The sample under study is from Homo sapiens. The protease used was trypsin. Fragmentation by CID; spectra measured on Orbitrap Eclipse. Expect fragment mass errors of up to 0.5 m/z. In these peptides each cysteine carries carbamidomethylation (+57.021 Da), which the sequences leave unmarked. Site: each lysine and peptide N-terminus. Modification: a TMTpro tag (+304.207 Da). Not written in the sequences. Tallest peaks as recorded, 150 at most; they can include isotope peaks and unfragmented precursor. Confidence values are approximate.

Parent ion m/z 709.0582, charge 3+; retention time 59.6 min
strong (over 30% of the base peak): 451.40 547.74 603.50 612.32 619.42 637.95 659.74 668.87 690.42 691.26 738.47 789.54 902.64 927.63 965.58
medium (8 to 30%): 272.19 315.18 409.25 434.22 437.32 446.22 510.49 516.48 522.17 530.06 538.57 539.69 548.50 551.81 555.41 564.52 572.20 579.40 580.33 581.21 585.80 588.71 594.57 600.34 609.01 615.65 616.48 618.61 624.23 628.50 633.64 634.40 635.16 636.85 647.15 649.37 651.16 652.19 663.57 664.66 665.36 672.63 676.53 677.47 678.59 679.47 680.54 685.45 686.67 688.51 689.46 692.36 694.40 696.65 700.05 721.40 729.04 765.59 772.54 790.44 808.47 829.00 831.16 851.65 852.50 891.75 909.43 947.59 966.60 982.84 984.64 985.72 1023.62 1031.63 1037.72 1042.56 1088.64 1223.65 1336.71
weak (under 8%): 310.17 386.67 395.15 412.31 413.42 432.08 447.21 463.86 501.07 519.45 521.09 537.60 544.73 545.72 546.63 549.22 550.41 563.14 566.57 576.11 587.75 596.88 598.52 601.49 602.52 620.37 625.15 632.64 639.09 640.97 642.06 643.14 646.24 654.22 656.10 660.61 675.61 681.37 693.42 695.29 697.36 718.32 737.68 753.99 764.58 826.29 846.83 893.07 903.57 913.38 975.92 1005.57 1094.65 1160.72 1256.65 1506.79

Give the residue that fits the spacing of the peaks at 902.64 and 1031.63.
A difference of 128.99 is observed; it matches glutamate (E), residue mass 129.04.

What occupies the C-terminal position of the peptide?
Arginine [R].

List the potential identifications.
ELSSSTQGELVAPLHPR - high

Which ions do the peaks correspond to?
272.19 (y(2)) | 409.25 (y(3)) | 434.22 (b(1)) | 516.48 (y(9)^2) | 547.74 (b(8)^2) | 603.50 (b(9)-18^2) | 609.01 (y(11)^2) | 612.32 (b(9)^2) | 619.42 (y(5)) | 620.37 (y(5) isotope) | 634.40 (b(3)) | 659.74 (y(12)^2) | 668.87 (b(10)^2) | 690.42 (y(6)) | 721.40 (b(4)) | 753.99 (b(12)^2) | 789.54 (y(7)) | 808.47 (b(5)) | 902.64 (y(8)) | 903.57 (y(8) isotope) | 909.43 (b(6)) | 927.63 (b(15)^2) | 1031.63 (y(9)) | 1037.72 (b(7)) | 1088.64 (y(10)) | 1094.65 (b(8)) | 1223.65 (b(9)) | 1336.71 (b(10)) | 1506.79 (b(12))

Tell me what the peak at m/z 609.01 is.
The identity of the m/z 609.01 peak is y(11)^2: the last 11 residues (QGELVAPLHPR), charge 2+.

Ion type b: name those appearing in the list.
b1, b3, b4, b5, b6, b7, b8, b9, b10, b12 and b15.

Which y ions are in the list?
y2, y3, y5, y6, y7, y8, y9, y10, y11 and y12.

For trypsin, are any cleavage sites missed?
Zero.